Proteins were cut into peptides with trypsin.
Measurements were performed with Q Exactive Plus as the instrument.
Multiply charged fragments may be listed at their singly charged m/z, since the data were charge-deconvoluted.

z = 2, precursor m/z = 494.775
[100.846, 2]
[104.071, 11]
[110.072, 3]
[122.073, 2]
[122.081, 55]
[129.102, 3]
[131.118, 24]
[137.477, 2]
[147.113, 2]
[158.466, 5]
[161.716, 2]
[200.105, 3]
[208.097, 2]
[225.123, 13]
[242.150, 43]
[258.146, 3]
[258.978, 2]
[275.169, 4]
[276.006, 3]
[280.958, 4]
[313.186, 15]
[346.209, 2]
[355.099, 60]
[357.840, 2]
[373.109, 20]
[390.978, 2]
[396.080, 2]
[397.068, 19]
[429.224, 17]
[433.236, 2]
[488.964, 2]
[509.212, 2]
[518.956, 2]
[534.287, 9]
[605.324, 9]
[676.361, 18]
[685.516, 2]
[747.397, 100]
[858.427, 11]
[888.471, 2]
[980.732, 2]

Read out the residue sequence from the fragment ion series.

Precursor neutral mass is 987.535 Da (m/z 494.775, charge state 2+).

The y-ion series, read from the C-terminus, with a start of 19.018 (water plus a proton):
y1 147.113: +128.095 = K
y2 275.169: +128.056 = Q
y3 346.209: +71.040 = A
y4 433.236: +87.027 = S
y5 534.287: +101.051 = T
y6 605.324: +71.037 = A
y7 676.361: +71.037 = A
y8 747.397: +71.036 = A
End of the y ladder to MH+: 241.15 = a gap consistent with L/I + Q

For the b series, read from the N-terminus and start from a proton (1.007):
b2 242.150: +241.143 = a gap consistent with L/I + Q
b3 313.186: +71.036 = A

From these steps alone: [241.143]AAATSAQK.

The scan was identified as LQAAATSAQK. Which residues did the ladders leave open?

LQ weighs 241.143, for the gap of 241.143.
The peptide's calculated mass is 987.535 Da.

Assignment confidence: 99%
Matched peaks:
129.102,y1-18
147.113,y1
225.123,b2-17
242.150,b2
258.146,y2-17
275.169,y2
313.186,b3
346.209,y3
429.224,y9-18^2
433.236,y4
534.287,y5
605.324,y6
676.361,y7
747.397,y8
858.427,y9-17